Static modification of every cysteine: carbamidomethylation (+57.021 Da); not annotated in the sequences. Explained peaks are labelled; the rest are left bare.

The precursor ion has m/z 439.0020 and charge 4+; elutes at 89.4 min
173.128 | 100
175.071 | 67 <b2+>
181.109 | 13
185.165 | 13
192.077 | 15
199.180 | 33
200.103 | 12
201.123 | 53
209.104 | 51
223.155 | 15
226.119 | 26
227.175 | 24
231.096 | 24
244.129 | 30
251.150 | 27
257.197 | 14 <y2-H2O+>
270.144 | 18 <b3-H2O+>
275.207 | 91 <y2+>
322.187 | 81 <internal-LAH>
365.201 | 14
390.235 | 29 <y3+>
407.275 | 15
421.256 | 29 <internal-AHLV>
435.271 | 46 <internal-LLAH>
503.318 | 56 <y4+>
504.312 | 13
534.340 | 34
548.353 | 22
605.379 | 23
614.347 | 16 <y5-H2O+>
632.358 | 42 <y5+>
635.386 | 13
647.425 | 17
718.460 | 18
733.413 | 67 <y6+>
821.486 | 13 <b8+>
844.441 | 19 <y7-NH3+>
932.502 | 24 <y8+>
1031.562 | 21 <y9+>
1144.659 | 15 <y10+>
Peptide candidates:
- SSLLAHLVAQTELDKK | confident
Mods: none
Formula: C77H133N21O25
Calculated mass: 1751.9781 Da
Precursor error: +0.4 ppm
Bonds covered: 9 of 15
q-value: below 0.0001
Species: Cupriavidus metallidurans
Observed mass: 1751.979 Da
Residues the ladder does not order: L3-H6, A9-Q10

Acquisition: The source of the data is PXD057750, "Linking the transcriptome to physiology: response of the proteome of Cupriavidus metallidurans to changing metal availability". The sample was obtained from Cupriavidus metallidurans CH34. Experimental condition: medium: Tris-buffered mineral salt medium with sodium gluconate. Peptides were generated by digestion with trypsin. How were the spectra acquired? On Orbitrap Exploris 480, using HCD.